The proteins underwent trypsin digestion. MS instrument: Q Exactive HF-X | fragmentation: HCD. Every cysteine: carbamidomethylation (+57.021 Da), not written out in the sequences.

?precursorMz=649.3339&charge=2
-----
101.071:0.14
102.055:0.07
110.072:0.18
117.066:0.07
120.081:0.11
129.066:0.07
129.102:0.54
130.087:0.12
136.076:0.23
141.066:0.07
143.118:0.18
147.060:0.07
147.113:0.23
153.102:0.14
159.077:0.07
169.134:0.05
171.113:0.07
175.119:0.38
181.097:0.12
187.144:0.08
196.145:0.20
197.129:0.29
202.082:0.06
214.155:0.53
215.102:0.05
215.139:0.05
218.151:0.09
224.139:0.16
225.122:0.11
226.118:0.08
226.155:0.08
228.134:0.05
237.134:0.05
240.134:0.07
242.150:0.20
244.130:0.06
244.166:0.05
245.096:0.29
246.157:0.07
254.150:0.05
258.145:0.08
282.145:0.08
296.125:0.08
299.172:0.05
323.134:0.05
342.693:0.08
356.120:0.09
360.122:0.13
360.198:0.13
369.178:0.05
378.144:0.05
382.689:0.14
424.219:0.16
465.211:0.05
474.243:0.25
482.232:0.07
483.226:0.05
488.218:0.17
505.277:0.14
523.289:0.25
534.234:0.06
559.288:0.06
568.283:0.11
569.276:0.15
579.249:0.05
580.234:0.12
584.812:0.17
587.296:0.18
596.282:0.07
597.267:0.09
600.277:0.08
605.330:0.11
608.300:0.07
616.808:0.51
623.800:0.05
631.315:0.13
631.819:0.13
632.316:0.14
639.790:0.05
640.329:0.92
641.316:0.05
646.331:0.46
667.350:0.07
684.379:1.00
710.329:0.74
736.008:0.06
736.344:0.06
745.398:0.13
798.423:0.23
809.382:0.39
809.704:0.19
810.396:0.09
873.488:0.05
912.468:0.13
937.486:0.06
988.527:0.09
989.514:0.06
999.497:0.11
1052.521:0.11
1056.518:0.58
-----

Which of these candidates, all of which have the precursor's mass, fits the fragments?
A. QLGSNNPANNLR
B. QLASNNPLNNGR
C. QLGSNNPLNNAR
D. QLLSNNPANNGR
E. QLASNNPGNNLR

C. The number of matched b and y ions is 9 for A, 3 for B, 13 for C, 3 for D and 3 for E.

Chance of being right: 99%
Peak assignments:
101.071,a1
175.119,y1
214.155,a2
224.139,b2-H2O
225.122,b2-NH3
240.134,internal-LGS-H2O
242.150,b2
246.157,y2
258.145,internal-LGS
282.145,b3-NH3
299.172,b3
342.693,y6(2+)
360.198,y3
369.178,b4-NH3
474.243,y4
482.232,b5-H2O
596.282,b6-H2O
597.267,b6-NH3
640.329,precursor-H2O(2+)
667.350,y6-NH3
684.379,y6
798.423,y7
912.468,y8
999.497,y9
1052.521,b10
1056.518,y10